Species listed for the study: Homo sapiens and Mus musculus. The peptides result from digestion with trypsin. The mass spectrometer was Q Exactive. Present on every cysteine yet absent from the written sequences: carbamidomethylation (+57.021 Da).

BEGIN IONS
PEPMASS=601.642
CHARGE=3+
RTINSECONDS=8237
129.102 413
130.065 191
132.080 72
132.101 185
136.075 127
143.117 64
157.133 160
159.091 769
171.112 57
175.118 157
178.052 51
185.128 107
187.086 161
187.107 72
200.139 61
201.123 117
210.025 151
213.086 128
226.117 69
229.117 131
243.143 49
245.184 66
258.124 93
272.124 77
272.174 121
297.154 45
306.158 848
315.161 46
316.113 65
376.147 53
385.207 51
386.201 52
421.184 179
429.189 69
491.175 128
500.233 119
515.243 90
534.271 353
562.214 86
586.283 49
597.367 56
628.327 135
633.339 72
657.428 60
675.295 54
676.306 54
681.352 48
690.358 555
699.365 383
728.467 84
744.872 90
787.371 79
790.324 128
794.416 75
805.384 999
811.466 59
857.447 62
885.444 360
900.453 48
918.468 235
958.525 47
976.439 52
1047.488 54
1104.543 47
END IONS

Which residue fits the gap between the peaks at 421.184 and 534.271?
A difference of 113.087 is observed; it matches leucine or isoleucine (L/I), residue mass 113.084.

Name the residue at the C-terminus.
That is arginine (R).

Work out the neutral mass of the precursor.
1801.904 Da. Working: subtract the proton mass 1.00728 from the m/z, then multiply by 3.

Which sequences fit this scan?
AKDAELAWIDGVLDMR 99%

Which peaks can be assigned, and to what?
157.133  internal LA-CO
159.091  imm. W
175.118  y1
185.128  internal LA
200.139  b2
201.123  internal ID-CO
229.117  internal ID
258.124  b5²⁺
272.124  internal DGV
297.154  b3-H2O
306.158  y2
315.161  b3
316.113  internal DAE
385.207  internal AELA
386.201  b4
421.184  y3
515.243  b5
534.271  y4
628.327  b6
633.339  y5
681.352  b7-H2O
690.358  y6
699.365  b7
744.872  y13²⁺
787.371  y7-H2O
805.384  y7
857.447  a8
885.444  b8
900.453  y8-H2O
918.468  y8
1104.543  y9

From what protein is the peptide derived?
Cleavage and polyadenylation specificity factor subunit 2 (CPSF2, Q9P2I0, Homo sapiens), residues 623 to 638; number of other genes with the same peptide: 1.

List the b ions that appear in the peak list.
b2, b3, b4, b5, b6, b7 and b8.

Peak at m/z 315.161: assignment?
That peak, m/z 315.161, is b3: the first 3 residues (AKD), charge 1+.

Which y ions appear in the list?
y1, y2, y3, y4, y5, y6, y7, y8, y9 and y13.